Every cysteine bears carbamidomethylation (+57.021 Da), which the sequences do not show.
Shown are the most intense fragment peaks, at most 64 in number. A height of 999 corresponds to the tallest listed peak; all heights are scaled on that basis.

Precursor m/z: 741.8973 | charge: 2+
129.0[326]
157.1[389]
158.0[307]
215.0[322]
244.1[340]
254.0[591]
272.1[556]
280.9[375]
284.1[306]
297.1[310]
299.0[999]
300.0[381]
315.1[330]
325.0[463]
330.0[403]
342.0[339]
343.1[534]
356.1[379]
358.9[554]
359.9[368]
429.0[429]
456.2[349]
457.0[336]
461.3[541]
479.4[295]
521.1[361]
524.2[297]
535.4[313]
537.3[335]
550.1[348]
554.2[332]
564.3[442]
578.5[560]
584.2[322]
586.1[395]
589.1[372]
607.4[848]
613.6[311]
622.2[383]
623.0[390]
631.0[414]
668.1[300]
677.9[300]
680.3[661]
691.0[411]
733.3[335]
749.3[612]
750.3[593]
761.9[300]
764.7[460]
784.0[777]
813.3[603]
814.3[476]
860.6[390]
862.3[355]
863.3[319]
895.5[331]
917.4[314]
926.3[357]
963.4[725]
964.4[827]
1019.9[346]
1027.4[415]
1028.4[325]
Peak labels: y1-H2O 129.0, a2 157.1, a3 244.1, b3 272.1, b4 343.1, b5 456.2, y6 813.3, y7 926.3, y8 1027.4, y8+i 1028.4
Putative peptide: LASAITIYNEM(+15.99)LK (prob. 90%)
Share of listed intensity explained: 15%; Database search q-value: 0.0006; Organism: Trichodesmium erythraeum; Stretches of unproven order: L1-S3, Y8-K13

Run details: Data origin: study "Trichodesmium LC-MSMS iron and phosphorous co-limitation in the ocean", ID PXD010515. Sample organism: Trichodesmium erythraeum IMS101. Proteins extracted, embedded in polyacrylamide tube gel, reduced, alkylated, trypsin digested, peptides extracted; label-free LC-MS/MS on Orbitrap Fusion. Sample details: strain: IMS101. Protein cleavage by trypsin. Mass spectrometer used: Orbitrap Fusion. Fragments were measured at unit resolution, so match them within 0.5 m/z.